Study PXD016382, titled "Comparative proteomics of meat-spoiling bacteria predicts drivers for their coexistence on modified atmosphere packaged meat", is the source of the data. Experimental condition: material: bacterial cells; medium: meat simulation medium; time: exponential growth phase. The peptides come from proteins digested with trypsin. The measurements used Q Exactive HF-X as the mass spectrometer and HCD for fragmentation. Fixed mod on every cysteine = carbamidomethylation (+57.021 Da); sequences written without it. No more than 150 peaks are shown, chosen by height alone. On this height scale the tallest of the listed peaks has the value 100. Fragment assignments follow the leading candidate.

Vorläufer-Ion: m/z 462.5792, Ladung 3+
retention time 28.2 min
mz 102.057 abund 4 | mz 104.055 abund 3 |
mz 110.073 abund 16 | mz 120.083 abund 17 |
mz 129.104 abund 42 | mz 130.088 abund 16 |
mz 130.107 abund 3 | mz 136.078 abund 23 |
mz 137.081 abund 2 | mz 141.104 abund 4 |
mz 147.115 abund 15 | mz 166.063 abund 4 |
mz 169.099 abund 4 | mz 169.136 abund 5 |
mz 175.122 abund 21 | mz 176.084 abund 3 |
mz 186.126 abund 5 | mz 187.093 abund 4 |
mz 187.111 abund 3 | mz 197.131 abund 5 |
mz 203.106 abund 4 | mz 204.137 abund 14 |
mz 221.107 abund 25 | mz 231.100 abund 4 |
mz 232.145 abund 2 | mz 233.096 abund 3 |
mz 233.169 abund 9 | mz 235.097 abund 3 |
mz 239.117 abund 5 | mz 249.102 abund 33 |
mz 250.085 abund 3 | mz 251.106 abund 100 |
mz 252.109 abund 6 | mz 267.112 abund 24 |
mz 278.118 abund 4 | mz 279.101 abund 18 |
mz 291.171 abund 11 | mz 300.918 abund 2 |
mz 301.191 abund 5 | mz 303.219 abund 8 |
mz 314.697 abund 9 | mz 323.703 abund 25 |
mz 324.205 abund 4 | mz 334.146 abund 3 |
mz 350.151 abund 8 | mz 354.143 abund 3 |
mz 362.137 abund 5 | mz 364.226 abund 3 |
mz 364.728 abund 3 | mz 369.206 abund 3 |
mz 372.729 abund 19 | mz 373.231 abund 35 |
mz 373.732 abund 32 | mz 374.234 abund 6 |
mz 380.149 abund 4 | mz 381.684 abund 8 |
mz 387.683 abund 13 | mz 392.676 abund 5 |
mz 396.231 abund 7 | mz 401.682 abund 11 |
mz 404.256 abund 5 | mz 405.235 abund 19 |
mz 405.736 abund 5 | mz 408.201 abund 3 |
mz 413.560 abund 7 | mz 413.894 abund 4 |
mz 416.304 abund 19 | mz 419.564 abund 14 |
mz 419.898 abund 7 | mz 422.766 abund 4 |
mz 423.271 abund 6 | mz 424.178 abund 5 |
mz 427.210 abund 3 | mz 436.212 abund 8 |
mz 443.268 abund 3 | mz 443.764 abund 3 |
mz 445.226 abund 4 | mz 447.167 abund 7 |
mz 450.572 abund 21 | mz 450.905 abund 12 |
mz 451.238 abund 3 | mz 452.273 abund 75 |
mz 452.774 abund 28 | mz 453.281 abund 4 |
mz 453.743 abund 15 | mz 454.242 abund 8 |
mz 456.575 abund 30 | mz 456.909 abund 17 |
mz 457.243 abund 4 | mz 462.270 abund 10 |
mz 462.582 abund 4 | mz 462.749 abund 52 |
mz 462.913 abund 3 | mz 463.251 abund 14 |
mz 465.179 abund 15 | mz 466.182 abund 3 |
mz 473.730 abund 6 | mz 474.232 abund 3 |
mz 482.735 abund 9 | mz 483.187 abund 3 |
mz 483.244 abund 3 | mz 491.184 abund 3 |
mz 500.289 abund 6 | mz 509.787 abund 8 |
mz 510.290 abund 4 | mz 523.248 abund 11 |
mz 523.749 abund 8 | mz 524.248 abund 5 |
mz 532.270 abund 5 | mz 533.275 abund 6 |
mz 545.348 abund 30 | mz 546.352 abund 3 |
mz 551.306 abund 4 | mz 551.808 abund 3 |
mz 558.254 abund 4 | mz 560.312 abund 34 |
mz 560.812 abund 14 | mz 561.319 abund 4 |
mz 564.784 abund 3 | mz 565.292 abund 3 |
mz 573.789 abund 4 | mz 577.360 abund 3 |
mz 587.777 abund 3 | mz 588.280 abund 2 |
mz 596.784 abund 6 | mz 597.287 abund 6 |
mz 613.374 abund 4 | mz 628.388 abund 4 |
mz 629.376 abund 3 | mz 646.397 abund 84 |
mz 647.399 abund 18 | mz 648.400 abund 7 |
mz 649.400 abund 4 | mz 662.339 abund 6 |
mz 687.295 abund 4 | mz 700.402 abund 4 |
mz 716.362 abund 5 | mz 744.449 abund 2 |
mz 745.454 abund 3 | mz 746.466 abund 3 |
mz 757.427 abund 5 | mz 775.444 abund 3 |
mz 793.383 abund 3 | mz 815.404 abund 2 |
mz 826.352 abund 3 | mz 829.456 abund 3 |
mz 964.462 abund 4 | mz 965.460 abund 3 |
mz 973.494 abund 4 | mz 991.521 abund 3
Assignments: y8²⁺ 452.273 | y1-H2O 129.104 | y10²⁺ 560.312 | b2-H2O 249.102 | precursor-H2O³⁺ 456.575 | y8²⁺ M+1 452.774 | b2 267.112 | precursor-H2O³⁺ M+1 456.909 | y1-NH3 130.088 | H immonium 110.073 | b4-H2O 465.179 | y1 147.115 | y2 204.137 | y10²⁺ M+1 560.812 | y11³⁺ 419.564 | y3 291.171 | b8-H2O²⁺ 482.735 | b3-H2O 350.151 | y9²⁺ 509.787 | y11³⁺ M+1 419.898 | internal TRLE 500.289 | y2-H2O 186.126 | y4 404.256 | a2 239.117 | precursor³⁺ 462.582 | b8-H2O 964.462 | y10-H2O²⁺ 551.306 | y9²⁺ M+1 510.290 | a1 102.057 | y10²⁺ M+2 561.319 | precursor-H2O³⁺ M+2 457.243 | b4-H2O²⁺ 233.096 | b4 483.187 | internal HTD 354.143 | y8-H2O²⁺ 443.268 | precursor³⁺ M+1 462.913 | b4-H2O M+1 466.182 | y10-H2O²⁺ M+1 551.808 | y2-NH3 187.111 | y8-NH3²⁺ 443.764 | y1-H2O M+1 130.107 | b8-H2O M+1 965.460
Plausible peptides:
- EHTDTRLEISGK	near certain
Share of listed intensity explained: 34% | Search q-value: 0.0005 | Source protein: Protein RecA (recA, A0A1D2LR48) | Observed mass: 1384.716 Da
Likely also present: DYTELKR (2+, m/z 462.75): y1 175.122 | b2 279.101 | y2 303.219 | b3 380.149 | y3 416.304 | y4 545.348 | y5 646.397